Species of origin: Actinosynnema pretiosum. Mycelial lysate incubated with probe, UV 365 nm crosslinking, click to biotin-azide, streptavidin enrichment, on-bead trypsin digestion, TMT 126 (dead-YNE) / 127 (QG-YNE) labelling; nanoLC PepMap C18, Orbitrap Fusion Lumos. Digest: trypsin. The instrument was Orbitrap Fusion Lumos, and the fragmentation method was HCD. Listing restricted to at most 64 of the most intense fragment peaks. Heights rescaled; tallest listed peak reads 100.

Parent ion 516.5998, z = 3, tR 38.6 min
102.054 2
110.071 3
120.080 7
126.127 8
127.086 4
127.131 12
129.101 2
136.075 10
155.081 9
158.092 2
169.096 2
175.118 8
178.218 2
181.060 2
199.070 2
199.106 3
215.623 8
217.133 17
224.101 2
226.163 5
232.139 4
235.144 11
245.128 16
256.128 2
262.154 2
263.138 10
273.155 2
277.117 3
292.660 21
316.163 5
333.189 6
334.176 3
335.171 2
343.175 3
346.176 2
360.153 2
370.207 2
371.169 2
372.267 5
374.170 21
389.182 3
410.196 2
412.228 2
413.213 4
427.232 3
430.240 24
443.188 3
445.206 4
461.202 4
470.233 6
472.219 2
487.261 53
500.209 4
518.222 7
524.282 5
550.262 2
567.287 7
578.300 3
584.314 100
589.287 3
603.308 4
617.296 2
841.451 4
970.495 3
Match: VYAPFESGIPGPTGR
Reliability: 99%
Modifications: none; Error: -0.3 ppm; From protein: Pyruvate carboxylase (KCV87_26065, A0AA45R2K7); Location: 806-820; Protein's organism: Actinosynnema pretiosum; Neutral mass: 1546.778 Da; Order taken from the database: V1-Y2, P4-F5, S7-I9
Explained peaks: y1 +R = 175.118, y2 +G = 232.139, y3 +T = 333.189, y4 +P = 430.240, y4²⁺ = 215.623, y5 +G = 487.261, y6 +P = 584.314, y6²⁺ = 292.660, y9 +SGI = 841.451, y10 +E = 970.495, b2 +VY = 263.138, b3 +A = 334.176, b5 +PF = 578.300, y1-NH3 = 158.092, y4-H2O = 412.228, y5-NH3 = 470.233, y6-NH3 = 567.287, b2-H2O = 245.128, b3-H2O = 316.163, b4-H2O = 413.213, a2 = 235.144, internal-PG-CO = 127.086, internal-PG = 155.081, internal-AP = 169.096, internal-PT = 199.106, internal-GPT = 256.128, internal-FE = 277.117, internal-PFE = 374.170, internal-APFE = 445.206, internal-PFES = 461.202, internal-PFESG = 518.222, imm E = 102.054, imm F = 120.080, imm Y = 136.075